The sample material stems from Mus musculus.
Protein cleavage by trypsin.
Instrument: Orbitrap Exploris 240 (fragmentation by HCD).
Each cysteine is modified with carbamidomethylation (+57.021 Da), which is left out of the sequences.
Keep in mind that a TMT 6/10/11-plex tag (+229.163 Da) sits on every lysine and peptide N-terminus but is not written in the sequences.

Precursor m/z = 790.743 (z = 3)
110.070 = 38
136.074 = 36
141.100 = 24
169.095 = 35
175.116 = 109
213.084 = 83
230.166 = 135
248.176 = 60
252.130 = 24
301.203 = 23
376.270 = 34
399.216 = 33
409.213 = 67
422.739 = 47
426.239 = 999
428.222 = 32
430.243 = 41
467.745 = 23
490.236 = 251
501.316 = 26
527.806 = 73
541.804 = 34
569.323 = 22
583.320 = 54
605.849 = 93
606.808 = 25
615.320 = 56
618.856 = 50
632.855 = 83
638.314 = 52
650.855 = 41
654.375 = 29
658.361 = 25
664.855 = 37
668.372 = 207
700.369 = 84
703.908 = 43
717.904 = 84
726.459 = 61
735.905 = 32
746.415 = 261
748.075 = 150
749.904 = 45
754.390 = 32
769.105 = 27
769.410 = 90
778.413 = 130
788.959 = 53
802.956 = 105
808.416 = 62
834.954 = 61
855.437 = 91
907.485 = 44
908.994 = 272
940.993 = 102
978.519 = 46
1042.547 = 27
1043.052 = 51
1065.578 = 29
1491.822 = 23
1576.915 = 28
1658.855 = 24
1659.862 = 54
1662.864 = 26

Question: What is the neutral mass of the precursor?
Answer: It comes to 2369.207 Da, via (m/z − 1.00728) × 3.

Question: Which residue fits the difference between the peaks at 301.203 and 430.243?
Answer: Observed 129.040, residue mass 129.043, matched to glutamate (E).

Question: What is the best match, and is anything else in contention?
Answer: AEQGRTPLM[Oxidation]VAVGLPDPAM[Oxidation]R (confident, 99%)

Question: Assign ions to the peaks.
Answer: 175.116 is y1, 230.166 is whole tag, 301.203 is b1, 426.239 is y4-CH4SO, 428.222 is b6-NH3^2+, 430.243 is b2, 490.236 is y4, 541.804 is b8^2+, 606.808 is b9-NH3^2+, 615.320 is b4, 638.314 is y6-CH4SO, 664.855 is b10^2+, 700.369 is b11^2+, 749.904 is b12^2+, 754.390 is b5-NH3, 769.410 is b13-H2O^2+, 778.413 is b13^2+, 808.416 is y8-CH4SO, 834.954 is b14^2+, 855.437 is b6-NH3, 907.485 is y9-CH4SO, 940.993 is b16^2+, 978.519 is y10-CH4SO, 1065.578 is b8-NH3, 1491.822 is b13-CH4SO

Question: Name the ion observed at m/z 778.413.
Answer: Assignment for m/z 778.413: b13^2+, i.e. the first 13 residues (AEQGRTPLMVAVG), charge 2+.

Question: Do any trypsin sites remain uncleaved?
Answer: 1, on the C-terminal side of R5.

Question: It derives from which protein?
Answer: Ankyrin repeat domain-containing protein 63 (Ankrd63, A2ARS0), residues 44 to 63.